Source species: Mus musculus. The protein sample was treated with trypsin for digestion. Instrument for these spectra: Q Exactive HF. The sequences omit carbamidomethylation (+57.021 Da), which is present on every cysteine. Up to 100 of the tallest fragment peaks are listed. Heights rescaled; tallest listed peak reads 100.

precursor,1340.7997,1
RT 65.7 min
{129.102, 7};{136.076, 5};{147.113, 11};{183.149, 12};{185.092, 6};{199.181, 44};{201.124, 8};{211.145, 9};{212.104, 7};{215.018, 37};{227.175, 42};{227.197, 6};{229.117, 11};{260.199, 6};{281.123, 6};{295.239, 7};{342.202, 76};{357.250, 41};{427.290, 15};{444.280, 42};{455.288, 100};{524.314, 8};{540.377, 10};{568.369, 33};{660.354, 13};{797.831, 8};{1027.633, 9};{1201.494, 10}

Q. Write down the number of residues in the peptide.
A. The peptide has 12 residues.

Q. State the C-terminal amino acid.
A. K, that is, lysine.

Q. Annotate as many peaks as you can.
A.
| m/z | ion |
|---|---|
| 455.288 | b4 |
| 342.202 | internal ILD |
| 199.181 | a2 |
| 227.175 | b2 |
| 444.280 | y4 |
| 357.250 | y3 |
| 568.369 | b5 |
| 427.290 | a4 |
| 660.354 | y6 |
| 183.149 | internal PI-CO |
| 229.117 | internal LD |
| 147.113 | y1 |
| 540.377 | a5 |
| 211.145 | internal PI |
| 201.124 | internal IS |
| 129.102 | y1-H2O |
| 260.199 | y2 |
| 185.092 | internal SP |

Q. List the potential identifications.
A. IILDLISESPIK 98%